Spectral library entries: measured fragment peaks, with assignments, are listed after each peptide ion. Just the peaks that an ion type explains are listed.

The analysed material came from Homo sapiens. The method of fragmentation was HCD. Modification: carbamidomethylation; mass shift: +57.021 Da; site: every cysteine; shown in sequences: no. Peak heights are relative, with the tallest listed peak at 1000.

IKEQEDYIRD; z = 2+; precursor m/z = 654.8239
225.158;25 b2-NH3, 242.186;183 b2,
273.118;26 y2-NH3, 290.145;80 y2,
353.217;31 b3-H2O, 371.227;108 b3,
403.230;24 y3, 482.259;13 b4-NH3,
566.291;218 y4, 588.306;30 b9++,
589.769;58 y9-NH3++, 598.282;582 y9++,
645.823;25 prec-H2O++, 681.319;161 y5,
743.354;46 b6, 810.361;190 y6,
920.408;43 y7-H2O, 938.419;333 y7,
1049.451;145 y8-H2O, 1067.461;1000 y8,
1195.557;37 y9
Certainty: 0.99

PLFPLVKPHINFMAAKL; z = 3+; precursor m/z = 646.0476
110.071;35 imm. H, 120.081;148 imm. F,
183.149;812 a2, 200.139;94 int AK,
211.144;1000 b2, 217.133;47 int FP-CO,
228.170;63 int VK, 235.119;56 int PH,
245.129;51 int FP, 260.197;120 y2,
310.212;135 int PLV, 331.234;34 y3,
358.212;252 b3, 438.307;51 int PLVK,
457.279;43 int FPLV, 526.979;60 y14+++,
571.312;20 y10++, 571.815;21 y10++ 13C,
576.001;38 y15+++, 635.355;19 y11++,
684.896;35 y12++, 740.355;34 int PHINFM,
741.434;20 y13++, 789.964;262 y14++,
790.465;284 y14++ 13C, 794.416;50 y7,
863.501;91 y15++, 863.997;130 y15++ 13C,
907.502;30 y8, 920.038;21 y16++,
1141.616;244 y10, 1269.718;49 y11
Certainty: 0.99

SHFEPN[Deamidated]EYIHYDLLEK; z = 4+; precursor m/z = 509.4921
102.055;526 imm. E, 110.071;321 imm. H,
120.081;484 imm. F, 129.102;494 y1-H2O,
130.086;369 y1-NH3, 136.076;1000 imm. Y,
147.113;549 y1, 213.086;194 int PN[Deamidated],
217.082;69 int N[Deamidated]E-CO, 225.098;674 b2,
243.133;65 int LE, 245.076;179 int N[Deamidated]E,
251.150;50 int IH, 258.144;248 y2-H2O,
276.155;120 y2, 279.098;51 int YD,
372.165;543 b3, 389.238;56 y3,
459.241;569 y7++, 473.213;54 a4,
501.208;660 b4, 512.248;76 y12+++,
515.779;135 y8++, 597.308;204 y9++,
617.351;52 y5, 652.827;69 y10-H2O++,
661.826;150 y10++, 719.347;156 y11++,
780.413;309 y6, 917.468;236 y7
Certainty: 0.99

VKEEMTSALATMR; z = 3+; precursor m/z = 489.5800
157.133;36 int AL-CO, 158.092;24 y1-NH3,
175.119;169 y1, 185.128;71 int AL,
189.088;12 int TS, 205.100;19 int MT-CO,
211.145;12 b2-NH3, 215.085;13 int MT-H2O,
228.171;12 b2, 233.094;14 int MT,
259.091;16 int EE, 287.163;28 y5-H2O++,
289.132;76 y2-NH3, 306.158;88 y2,
390.131;19 int EEM, 390.178;27 y3-NH3,
394.183;23 b7-H2O++, 407.206;369 y3,
460.233;92 y4-H2O, 478.243;1000 y4,
486.257;29 b4, 518.224;19 int KEEM,
573.315;66 y5-H2O, 591.326;484 y5,
662.367;153 y6, 718.341;20 b6,
749.393;135 y7, 787.357;92 b7-H2O,
805.372;33 b7, 858.405;33 b8-H2O,
876.413;188 b8
Certainty: 0.85
Other candidates: KVEEMTSALATMR (0.05)

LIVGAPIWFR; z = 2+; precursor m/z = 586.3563
120.082;146 imm. F, 129.103;191 int VG-CO,
157.098;33 int VG, 175.120;140 y1,
183.150;40 int PI-CO, 185.166;226 int IV-CO,
199.181;826 a2, 211.145;24 int PI,
213.160;230 int IV, 227.176;367 b2,
228.135;125 int VGA, 270.182;24 int IVG,
322.188;250 y2, 326.245;95 b3,
341.219;75 int IVGA, 359.707;101 y5++,
454.307;20 b5, 491.246;24 y3-NH3,
508.269;118 y3, 718.406;537 y5,
789.439;66 y6, 846.467;661 y7,
945.536;1000 y8
Certainty: 0.99